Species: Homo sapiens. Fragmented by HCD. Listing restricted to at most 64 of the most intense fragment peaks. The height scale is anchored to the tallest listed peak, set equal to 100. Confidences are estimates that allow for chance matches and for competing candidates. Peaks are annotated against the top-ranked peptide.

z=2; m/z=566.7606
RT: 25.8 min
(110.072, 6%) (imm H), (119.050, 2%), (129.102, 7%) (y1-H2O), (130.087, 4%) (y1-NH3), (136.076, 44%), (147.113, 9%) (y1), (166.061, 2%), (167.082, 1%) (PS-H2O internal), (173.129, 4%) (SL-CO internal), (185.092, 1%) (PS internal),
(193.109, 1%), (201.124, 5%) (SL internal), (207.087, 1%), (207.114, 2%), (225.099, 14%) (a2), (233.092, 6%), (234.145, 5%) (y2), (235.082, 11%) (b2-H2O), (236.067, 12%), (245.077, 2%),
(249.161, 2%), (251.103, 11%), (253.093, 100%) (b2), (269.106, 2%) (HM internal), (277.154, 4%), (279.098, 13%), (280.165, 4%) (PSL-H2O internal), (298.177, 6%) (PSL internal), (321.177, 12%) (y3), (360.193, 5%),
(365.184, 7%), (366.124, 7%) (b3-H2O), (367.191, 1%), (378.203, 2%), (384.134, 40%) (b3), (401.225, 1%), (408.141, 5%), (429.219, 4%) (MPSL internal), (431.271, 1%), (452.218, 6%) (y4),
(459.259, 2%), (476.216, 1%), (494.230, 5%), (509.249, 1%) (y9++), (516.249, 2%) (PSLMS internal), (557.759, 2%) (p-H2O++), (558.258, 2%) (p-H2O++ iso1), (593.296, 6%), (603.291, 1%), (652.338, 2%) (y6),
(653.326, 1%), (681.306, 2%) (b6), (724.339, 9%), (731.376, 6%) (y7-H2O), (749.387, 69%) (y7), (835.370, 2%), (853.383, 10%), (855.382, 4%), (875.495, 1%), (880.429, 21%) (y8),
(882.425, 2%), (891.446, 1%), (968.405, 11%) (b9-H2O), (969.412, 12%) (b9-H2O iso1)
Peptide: DHMPSLMSSK
Reliability: 0.99
PTMs: none
Protein's organism: Homo sapiens